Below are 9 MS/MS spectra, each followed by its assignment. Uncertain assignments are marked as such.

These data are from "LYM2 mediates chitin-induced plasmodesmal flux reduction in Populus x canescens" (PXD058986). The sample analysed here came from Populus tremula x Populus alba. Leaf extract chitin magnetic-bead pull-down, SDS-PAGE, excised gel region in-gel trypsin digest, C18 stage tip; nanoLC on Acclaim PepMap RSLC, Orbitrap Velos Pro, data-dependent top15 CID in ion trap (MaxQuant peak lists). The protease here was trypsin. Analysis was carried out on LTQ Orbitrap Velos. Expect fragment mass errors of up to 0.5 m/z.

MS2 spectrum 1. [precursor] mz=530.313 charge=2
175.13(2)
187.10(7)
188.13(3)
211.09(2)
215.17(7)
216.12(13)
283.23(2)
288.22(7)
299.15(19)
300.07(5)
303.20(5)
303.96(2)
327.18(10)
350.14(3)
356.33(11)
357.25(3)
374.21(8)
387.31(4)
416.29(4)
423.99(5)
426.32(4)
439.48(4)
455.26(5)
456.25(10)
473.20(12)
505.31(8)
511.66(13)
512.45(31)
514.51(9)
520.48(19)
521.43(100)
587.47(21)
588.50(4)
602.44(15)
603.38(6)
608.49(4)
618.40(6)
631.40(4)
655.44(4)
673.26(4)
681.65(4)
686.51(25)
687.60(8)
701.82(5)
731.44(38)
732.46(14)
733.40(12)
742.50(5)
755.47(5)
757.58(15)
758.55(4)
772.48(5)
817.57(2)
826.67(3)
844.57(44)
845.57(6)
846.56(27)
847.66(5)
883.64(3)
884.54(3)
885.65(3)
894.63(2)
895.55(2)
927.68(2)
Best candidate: NTSAVSLVLR [probable, 95%]
Formula: C45H82N14O15 | Theoretical neutral mass: 1058.6084 Da | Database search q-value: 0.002
Peak identities:
* 175.13 = y1
* 216.12 = b2
* 288.22 = y2
* 303.20 = b3
* 356.33 = b4-H2O
* 374.21 = b4
* 387.31 = y3
* 455.26 = b5-H2O
* 456.25 = b5-NH3
* 473.20 = b5
* 521.43 = precursor-H2O²⁺
* 587.47 = y5
* 588.50 = y5 13C
* 655.44 = b7-H2O
* 686.51 = y6
* 687.60 = y6 13C
* 755.47 = b8-NH3
* 757.58 = y7
* 758.55 = y7 13C
* 772.48 = b8
* 844.57 = y8
* 845.57 = y8 13C
* 885.65 = b9
* 927.68 = y9-H2O

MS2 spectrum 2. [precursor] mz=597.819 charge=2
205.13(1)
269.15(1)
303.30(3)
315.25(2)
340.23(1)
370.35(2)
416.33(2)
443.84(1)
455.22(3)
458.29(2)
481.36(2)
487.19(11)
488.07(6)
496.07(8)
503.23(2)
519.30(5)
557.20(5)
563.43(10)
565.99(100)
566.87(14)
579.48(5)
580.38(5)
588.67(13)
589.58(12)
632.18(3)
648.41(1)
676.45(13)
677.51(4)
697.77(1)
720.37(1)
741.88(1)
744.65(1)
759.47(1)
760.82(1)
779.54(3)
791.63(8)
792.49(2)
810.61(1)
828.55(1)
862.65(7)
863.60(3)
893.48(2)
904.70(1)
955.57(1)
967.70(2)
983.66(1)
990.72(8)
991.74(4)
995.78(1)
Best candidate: GM[+15.9949]QADIFIKR [probable, 95%]
Formula: C52H87N15O15S | Theoretical neutral mass: 1193.6227 Da | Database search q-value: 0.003
Peak identities:
* 303.30 = y2
* 315.25 = b3-H2O
* 416.33 = y3
* 487.19 = y8-H2O²⁺
* 496.07 = y8²⁺
* 519.30 = b5
* 563.43 = y4
* 588.67 = precursor-H2O²⁺
* 632.18 = b6
* 676.45 = y5
* 677.51 = y5 13C
* 779.54 = b7
* 791.63 = y6
* 792.49 = y6 13C
* 862.65 = y7
* 863.60 = y7 13C
* 990.72 = y8
* 991.74 = y8 13C

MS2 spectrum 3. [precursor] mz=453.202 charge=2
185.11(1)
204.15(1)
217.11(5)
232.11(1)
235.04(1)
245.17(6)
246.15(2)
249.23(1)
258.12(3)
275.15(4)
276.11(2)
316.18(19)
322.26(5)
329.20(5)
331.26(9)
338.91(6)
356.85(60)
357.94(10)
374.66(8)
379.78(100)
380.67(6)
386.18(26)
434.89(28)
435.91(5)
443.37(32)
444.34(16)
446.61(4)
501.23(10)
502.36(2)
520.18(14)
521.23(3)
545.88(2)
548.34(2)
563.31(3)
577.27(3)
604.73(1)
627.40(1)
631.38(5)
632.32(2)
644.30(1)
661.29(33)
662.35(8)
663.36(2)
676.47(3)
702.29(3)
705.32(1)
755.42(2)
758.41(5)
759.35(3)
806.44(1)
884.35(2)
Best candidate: FPC[+57.0215]DGPGR [probable, 90%]
Formula: C38H56N12O12S | Theoretical neutral mass: 904.3861 Da | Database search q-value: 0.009
Peak identities:
* 217.11 = a2
* 232.11 = y2
* 245.17 = b2
* 329.20 = y3
* 331.26 = y6²⁺
* 379.78 = y7²⁺
* 386.18 = y4
* 501.23 = y5
* 502.36 = y5 13C
* 520.18 = b4
* 521.23 = b4 13C
* 577.27 = b5
* 661.29 = y6
* 662.35 = y6 13C
* 758.41 = y7

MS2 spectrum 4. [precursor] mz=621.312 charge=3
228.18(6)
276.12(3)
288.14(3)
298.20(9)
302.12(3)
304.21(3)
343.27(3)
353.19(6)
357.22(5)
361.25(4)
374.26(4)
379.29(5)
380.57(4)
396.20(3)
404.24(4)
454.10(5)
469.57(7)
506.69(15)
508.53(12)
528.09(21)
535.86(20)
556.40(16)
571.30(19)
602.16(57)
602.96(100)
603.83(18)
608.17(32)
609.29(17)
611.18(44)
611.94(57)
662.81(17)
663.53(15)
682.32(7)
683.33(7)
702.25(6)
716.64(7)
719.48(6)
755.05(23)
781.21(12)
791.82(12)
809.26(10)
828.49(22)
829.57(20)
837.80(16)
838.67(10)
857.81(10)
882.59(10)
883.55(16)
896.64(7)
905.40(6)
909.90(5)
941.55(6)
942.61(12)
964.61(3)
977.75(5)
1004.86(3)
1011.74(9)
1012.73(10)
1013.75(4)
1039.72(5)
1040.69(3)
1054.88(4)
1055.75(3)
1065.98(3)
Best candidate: not identified

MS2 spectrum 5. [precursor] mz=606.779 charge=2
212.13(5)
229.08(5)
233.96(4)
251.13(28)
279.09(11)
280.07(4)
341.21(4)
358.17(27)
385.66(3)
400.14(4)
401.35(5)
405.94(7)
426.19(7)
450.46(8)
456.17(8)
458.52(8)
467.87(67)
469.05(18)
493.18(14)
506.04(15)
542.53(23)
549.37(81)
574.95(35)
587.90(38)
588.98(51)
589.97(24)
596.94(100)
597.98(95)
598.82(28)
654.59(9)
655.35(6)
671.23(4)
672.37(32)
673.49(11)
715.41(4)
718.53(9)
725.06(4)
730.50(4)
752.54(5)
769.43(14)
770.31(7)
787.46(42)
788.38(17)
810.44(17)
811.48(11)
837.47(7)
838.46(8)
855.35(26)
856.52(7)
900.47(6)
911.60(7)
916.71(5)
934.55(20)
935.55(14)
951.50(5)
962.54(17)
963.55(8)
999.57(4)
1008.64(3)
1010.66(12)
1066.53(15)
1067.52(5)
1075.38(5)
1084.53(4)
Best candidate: DYFDGKEPNK [probable, 95%]
Formula: C54H77N13O19 | Theoretical neutral mass: 1211.5459 Da | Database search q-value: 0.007
Peak identities:
* 251.13 = a2
* 279.09 = b2
* 341.21 = y3-NH3
* 358.17 = y3
* 426.19 = b3
* 467.87 = y8²⁺
* 549.37 = y9²⁺
* 672.37 = y6
* 673.49 = y6 13C
* 769.43 = y7-H2O
* 787.46 = y7
* 788.38 = y7 13C
* 837.47 = b7-H2O
* 838.46 = b7-NH3
* 855.35 = b7
* 856.52 = b7 13C
* 934.55 = y8
* 935.55 = y8 13C
* 1066.53 = b9
* 1067.52 = b9 13C

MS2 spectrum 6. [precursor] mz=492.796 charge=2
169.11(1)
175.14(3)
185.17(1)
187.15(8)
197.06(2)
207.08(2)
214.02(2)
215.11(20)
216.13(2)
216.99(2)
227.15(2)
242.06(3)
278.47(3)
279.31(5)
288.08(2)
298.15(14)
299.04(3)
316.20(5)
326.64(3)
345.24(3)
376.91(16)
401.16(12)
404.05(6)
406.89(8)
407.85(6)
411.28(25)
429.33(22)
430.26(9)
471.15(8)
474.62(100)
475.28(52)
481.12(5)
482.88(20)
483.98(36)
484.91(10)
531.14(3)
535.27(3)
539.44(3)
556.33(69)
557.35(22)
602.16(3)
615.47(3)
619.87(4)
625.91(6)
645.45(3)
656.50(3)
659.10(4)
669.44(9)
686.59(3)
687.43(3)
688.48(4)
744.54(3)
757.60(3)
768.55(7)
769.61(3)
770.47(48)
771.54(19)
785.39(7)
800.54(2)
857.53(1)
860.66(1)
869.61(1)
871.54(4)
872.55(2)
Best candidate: ITTLPNGLR [probable, 95%]
Formula: C43H77N13O13 | Theoretical neutral mass: 983.5764 Da | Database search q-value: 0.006
Peak identities:
* 175.14 = y1
* 187.15 = a2
* 215.11 = b2
* 298.15 = b3-H2O
* 316.20 = b3
* 345.24 = y3
* 376.91 = y7-H2O²⁺
* 411.28 = b4-H2O
* 429.33 = b4
* 430.26 = b4 13C
* 483.98 = precursor-H2O²⁺
* 556.33 = y5
* 557.35 = y5 13C
* 669.44 = y6
* 770.47 = y7
* 771.54 = y7 13C
* 871.54 = y8
* 872.55 = y8 13C

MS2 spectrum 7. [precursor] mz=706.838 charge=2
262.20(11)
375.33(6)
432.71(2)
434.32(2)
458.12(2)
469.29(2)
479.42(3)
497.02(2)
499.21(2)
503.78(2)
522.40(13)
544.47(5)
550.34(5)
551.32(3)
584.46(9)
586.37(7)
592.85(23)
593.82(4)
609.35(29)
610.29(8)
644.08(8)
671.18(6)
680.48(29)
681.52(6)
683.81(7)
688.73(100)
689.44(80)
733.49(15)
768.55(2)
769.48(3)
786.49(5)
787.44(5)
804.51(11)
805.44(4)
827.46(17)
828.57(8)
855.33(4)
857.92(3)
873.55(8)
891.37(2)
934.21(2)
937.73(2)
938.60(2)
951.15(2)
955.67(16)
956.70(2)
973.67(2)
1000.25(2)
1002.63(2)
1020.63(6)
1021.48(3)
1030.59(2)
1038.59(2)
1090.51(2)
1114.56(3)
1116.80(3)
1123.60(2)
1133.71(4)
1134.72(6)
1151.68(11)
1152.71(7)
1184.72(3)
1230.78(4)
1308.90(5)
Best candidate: no peptide assigned

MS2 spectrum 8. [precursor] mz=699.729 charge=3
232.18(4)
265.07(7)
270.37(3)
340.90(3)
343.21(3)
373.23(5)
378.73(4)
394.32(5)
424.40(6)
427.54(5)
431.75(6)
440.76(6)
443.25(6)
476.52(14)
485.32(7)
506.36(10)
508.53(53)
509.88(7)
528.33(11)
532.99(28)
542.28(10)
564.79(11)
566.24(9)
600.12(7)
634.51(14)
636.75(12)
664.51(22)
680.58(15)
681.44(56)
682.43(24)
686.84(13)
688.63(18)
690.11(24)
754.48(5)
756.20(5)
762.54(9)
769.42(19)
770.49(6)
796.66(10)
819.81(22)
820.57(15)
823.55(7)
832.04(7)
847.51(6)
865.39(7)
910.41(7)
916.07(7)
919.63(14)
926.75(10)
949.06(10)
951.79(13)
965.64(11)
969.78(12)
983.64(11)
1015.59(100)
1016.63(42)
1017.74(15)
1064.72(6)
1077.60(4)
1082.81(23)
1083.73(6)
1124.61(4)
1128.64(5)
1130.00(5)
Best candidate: AGKGEVVGALSLPVGQGAVM[+15.9949]LK [probable, 90%]
Formula: C92H161N25O28S | Theoretical neutral mass: 2096.1664 Da | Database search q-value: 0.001
Peak identities:
* 443.25 = b5
* 476.52 = b11-H2O²⁺
* 485.32 = b11²⁺
* 506.36 = y4
* 508.53 = y10²⁺
* 532.99 = b12-H2O²⁺
* 542.28 = b12²⁺ or b6
* 634.51 = y6
* 680.58 = b8-H2O
* 681.44 = b8-NH3
* 682.43 = b8-NH3 13C
* 762.54 = y7
* 769.42 = b9
* 770.49 = b9 13C
* 796.66 = b18²⁺
* 919.63 = b20²⁺
* 969.78 = b11
* 1015.59 = y10
* 1016.63 = y10 13C
* 1064.72 = b12-H2O
* 1082.81 = b12
* 1083.73 = b12 13C
* 1128.64 = y11

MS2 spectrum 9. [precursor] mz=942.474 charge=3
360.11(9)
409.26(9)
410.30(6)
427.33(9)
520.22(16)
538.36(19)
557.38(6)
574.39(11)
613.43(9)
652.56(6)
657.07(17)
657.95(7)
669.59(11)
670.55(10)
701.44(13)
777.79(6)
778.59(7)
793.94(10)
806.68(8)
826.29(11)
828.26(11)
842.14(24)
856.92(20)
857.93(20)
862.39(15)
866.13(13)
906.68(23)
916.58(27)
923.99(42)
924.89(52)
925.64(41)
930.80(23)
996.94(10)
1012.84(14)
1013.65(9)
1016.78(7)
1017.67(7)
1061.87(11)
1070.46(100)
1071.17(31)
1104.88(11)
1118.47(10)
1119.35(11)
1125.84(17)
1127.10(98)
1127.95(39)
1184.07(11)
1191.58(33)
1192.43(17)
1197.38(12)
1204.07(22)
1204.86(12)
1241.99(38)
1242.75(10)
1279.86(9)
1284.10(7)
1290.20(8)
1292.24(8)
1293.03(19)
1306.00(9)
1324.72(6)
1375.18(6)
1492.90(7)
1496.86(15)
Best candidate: ELTTEIDNNIEQISSYKSEITELR [confident, 98%]
Formula: C120H197N31O47 | Theoretical neutral mass: 2824.3978 Da | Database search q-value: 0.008 | Protein match: Keratin, type I cytoskeletal 10 (KRT10, P13645)
Peak identities:
* 427.33 = b4-H2O
* 574.39 = b5
* 613.43 = y10²⁺ or y5-H2O
* 657.07 = y11²⁺
* 777.79 = y13²⁺
* 828.26 = y21³⁺
* 842.14 = y14²⁺
* 916.58 = b8
* 925.64 = b16²⁺
* 1012.84 = y17²⁺
* 1070.46 = y18²⁺
* 1191.58 = y20²⁺
* 1241.99 = y21²⁺
* 1292.24 = y22²⁺